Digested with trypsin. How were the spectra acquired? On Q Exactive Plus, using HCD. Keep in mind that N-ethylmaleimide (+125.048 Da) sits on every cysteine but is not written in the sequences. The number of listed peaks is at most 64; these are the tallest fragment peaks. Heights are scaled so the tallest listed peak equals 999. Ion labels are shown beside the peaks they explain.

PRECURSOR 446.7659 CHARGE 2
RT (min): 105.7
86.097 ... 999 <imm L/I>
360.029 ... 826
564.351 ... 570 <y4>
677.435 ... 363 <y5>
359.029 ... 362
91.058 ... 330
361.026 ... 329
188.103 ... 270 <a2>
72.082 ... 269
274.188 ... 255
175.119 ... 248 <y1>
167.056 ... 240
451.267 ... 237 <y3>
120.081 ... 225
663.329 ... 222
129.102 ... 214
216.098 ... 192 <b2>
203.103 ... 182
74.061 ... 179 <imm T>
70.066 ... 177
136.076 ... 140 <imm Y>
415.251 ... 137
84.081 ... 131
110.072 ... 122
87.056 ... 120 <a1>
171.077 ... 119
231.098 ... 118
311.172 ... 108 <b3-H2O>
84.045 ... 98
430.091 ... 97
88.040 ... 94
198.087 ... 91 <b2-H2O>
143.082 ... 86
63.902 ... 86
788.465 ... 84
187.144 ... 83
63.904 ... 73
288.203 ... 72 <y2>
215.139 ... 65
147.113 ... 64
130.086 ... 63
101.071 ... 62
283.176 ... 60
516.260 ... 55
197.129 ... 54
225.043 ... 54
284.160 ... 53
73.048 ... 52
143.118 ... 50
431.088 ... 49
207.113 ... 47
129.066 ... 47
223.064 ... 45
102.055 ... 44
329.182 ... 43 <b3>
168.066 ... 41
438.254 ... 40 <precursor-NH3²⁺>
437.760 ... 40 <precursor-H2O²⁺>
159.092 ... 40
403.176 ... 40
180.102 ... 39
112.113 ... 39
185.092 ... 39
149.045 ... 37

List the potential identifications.
#1 NTILYIR: confident

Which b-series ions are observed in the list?
b2 and b3.

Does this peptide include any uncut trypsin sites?
None present.

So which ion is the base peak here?
That's imm L/I at m/z 86.097, in other words the immonium ion of leucine or isoleucine.

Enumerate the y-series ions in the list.
y1, y2, y3, y4 and y5.